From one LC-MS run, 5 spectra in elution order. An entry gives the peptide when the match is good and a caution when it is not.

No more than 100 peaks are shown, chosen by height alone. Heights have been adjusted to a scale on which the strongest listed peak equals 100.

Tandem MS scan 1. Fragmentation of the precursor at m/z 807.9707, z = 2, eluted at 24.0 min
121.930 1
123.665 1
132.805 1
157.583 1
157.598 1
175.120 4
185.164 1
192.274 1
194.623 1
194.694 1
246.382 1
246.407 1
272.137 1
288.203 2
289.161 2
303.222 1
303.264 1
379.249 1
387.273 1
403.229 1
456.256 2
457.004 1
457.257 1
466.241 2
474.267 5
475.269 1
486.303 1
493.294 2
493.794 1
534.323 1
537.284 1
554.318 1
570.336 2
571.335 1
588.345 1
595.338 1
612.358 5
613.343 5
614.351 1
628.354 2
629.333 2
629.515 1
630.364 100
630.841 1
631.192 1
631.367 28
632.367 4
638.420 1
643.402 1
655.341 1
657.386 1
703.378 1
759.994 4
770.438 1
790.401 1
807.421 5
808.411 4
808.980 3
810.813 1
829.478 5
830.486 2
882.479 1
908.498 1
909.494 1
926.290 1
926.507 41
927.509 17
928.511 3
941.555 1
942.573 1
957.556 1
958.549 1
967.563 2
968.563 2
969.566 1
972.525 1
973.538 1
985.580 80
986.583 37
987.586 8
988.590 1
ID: unidentified
Precursor neutral mass: 1613.927 Da

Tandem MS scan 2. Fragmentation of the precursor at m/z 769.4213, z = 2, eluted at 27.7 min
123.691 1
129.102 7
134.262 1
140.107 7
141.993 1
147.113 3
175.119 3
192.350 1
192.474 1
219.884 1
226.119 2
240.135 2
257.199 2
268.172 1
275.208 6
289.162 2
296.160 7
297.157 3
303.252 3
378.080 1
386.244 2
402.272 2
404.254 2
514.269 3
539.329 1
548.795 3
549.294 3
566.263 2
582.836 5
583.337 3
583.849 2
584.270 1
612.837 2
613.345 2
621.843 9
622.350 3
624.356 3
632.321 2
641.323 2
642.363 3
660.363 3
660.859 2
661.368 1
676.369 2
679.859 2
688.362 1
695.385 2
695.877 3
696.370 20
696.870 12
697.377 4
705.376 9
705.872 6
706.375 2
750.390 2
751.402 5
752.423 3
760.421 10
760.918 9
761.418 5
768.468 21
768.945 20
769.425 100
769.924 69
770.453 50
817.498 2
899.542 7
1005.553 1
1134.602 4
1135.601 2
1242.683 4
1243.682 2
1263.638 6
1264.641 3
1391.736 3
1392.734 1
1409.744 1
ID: unassigned
Precursor neutral mass: 1536.828 Da

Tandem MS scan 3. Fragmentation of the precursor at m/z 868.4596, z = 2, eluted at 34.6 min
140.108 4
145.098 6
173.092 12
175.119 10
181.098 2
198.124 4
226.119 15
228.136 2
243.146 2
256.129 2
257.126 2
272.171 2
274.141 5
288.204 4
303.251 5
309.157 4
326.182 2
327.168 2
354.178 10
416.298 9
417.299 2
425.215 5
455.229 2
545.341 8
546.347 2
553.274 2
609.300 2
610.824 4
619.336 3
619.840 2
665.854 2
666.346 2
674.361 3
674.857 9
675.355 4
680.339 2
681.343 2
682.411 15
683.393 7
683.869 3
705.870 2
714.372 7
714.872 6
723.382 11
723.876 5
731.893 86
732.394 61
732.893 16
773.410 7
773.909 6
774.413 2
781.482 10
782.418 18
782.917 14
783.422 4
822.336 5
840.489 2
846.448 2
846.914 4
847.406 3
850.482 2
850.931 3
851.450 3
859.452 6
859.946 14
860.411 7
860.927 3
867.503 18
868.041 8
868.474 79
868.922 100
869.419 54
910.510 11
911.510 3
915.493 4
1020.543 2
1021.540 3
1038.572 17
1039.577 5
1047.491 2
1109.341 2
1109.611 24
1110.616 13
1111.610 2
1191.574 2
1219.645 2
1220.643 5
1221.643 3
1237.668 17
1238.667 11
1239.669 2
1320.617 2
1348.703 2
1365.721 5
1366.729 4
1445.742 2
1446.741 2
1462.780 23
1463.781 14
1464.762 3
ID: TATPQQAQEVHEKLR (99%)
Theoretical neutral mass: 1734.9013 Da | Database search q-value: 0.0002 | Precursor neutral mass: 1734.905 Da
Peak annotations: y12 2+ at 731.893; y12 2+ isotope at 732.394; y9 at 1109.611; y12 at 1462.780; y13 2+ at 782.418; y8 at 1038.572; y10 at 1237.668; y12 2+ 2nd isotope at 732.893; int(PQ) at 226.119; y12 isotope at 1463.781; y13 2+ isotope at 782.917; parent-NH3 2+ at 859.946; y9 isotope at 1110.616; b2 at 173.092; y12-NH3 2+ at 723.382; y7 at 910.510; y10 isotope at 1238.667; y1 at 175.119; int(PQQ) at 354.178; y3 at 416.298; y11-NH3 2+ at 674.857; y4 at 545.341; y13-H2O 2+ at 773.410; y13-H2O 2+ isotope at 773.909; a2 at 145.098; parent-H2O 2+ at 859.452; y10-NH3 at 1220.643; y11 at 1365.721; y8 isotope at 1039.577; b3 at 274.141; int(PQQA) at 425.215; y2 at 288.204; int(PQ-CO) at 198.124; y11-NH3 2+ isotope at 675.355; int(TPQ-H2O) at 309.157; y13 2+ 2nd isotope at 783.422; y10-NH3 2+ at 610.824; y11 isotope at 1366.729; y8-NH3 at 1021.540; y10-NH3 isotope at 1221.643; y10 2+ at 619.336; y7 isotope at 911.510; y11-H2O 2+ at 674.361; y4 isotope at 546.347; int(TPQ) at 327.168; y11-NH3 at 1348.703; y13-H2O 2+ 2nd isotope at 774.413; b11 at 1191.574; y10 2nd isotope at 1239.669; int(PQQAQ) at 553.274; y9 2nd isotope at 1111.610; y10 2+ isotope at 619.840; b12 at 1320.617; int(TPQQ) at 455.229; y3 isotope at 417.299; int(QQ) at 257.126; b7-H2O at 680.339; y10-H2O at 1219.645; y12-NH3 isotope at 1446.741; y12-NH3 at 1445.742; b6-H2O at 609.300; b3-H2O at 256.129

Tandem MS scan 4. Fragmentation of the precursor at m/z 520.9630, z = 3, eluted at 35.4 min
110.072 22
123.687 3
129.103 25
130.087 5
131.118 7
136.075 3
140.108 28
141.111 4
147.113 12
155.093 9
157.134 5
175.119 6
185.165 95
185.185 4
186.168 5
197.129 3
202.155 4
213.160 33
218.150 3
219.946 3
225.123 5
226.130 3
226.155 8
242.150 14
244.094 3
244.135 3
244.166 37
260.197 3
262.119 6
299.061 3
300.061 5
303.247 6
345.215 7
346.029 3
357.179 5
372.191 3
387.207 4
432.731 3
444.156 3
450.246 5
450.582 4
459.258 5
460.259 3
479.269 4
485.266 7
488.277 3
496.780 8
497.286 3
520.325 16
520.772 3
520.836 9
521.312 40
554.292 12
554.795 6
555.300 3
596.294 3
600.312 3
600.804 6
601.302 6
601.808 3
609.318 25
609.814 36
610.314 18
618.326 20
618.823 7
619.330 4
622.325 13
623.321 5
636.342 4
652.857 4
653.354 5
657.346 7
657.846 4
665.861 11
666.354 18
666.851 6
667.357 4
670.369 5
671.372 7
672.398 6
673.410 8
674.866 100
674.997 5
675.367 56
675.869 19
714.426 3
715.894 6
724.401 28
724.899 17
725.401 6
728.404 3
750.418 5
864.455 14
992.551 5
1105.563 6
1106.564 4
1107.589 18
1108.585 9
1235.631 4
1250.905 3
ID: LVIQDKNKYNTPK (99%)
Theoretical neutral mass: 1559.8671 Da | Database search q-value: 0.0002 | Precursor neutral mass: 1559.867 Da
Peak annotations: y11 2+ at 674.866; a2 at 185.165; y11 2+ isotope at 675.367; y2 at 244.166; y10-NH3 2+ at 609.814; b2 at 213.160; y12 2+ at 724.401; y1-H2O at 129.103; y10-H2O 2+ at 609.318; y10 2+ at 618.326; y11 2+ 2nd isotope at 675.869; y9 at 1107.589; y10-NH3 2+ isotope at 610.314; y11-NH3 2+ at 666.354; y12 2+ isotope at 724.899; y7 at 864.455; int(IQ) at 242.150; y5 at 622.325; y9 2+ at 554.292; y1 at 147.113; y11-H2O 2+ at 665.861; y9 isotope at 1108.585; y2-H2O at 226.155; y8 2+ at 496.780; y10 2+ isotope at 618.823; y3 at 345.215; y11-NH3 2+ isotope at 666.851; y12 2+ 2nd isotope at 725.401; y9 2+ isotope at 554.795; y12-NH3 2+ at 715.894; y8 at 992.551; a2 isotope at 186.168; y6 at 750.418; int(IQD) at 357.179; y11 3+ at 450.246; y4 at 459.258; y1-NH3 at 130.087; y11-NH3 2+ 2nd isotope at 667.357; y10 2+ 2nd isotope at 619.330; y10 at 1235.631; y11 3+ isotope at 450.582; imm. Y at 136.075; int(QDK) at 372.191; y8 2+ isotope at 497.286; y7 2+ at 432.731; y4 isotope at 460.259; int(QD) at 244.094; y9 2+ 2nd isotope at 555.300

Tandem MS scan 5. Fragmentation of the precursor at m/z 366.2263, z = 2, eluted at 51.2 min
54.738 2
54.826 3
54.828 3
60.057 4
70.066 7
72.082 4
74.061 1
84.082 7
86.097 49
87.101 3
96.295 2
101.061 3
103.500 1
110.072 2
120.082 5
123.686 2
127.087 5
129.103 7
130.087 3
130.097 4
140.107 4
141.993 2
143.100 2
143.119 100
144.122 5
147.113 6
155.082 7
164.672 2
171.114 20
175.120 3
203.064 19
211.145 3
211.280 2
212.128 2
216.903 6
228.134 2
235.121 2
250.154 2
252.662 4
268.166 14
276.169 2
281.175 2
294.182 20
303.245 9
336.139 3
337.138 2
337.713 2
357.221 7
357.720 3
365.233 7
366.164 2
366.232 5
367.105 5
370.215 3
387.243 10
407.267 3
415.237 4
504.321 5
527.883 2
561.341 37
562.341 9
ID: GLGPLFK (85%)
Theoretical neutral mass: 730.4378 Da | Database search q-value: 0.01 | Precursor neutral mass: 730.438 Da
Peak annotations: a2 at 143.119; imm. L/I at 86.097; y5 at 561.341; y2 at 294.182; b2 at 171.114; int(LGP) at 268.166; y5 isotope at 562.341; imm. P at 70.066; y1-H2O at 129.103; int(GP) at 155.082; imm. K-NH3 at 84.082; parent-H2O 2+ at 357.221; y1 at 147.113; int(GP-CO) at 127.087; imm. F at 120.082; a2 isotope at 144.122; y4 at 504.321; int(GPLF) at 415.237; y4 2+ at 252.662; parent-H2O 2+ isotope at 357.720; y1-NH3 at 130.087; imm. L/I isotope at 87.101; int(PL) at 211.145; y3 at 407.267; b3 at 228.134; y5 2+ at 281.175; y6 2+ at 337.713; y2-H2O at 276.169

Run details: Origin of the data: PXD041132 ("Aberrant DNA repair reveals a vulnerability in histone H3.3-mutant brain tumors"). The biological material was derived from Homo sapiens. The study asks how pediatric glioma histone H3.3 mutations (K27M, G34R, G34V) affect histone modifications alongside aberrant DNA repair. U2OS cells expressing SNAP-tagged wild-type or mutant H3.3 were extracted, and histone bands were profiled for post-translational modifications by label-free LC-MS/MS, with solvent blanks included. Experimental condition: strain: U2OS; material: cells (histone gel bands from total extract). Digestion was done with trypsin. How were the spectra acquired? On Q Exactive HF, using HCD.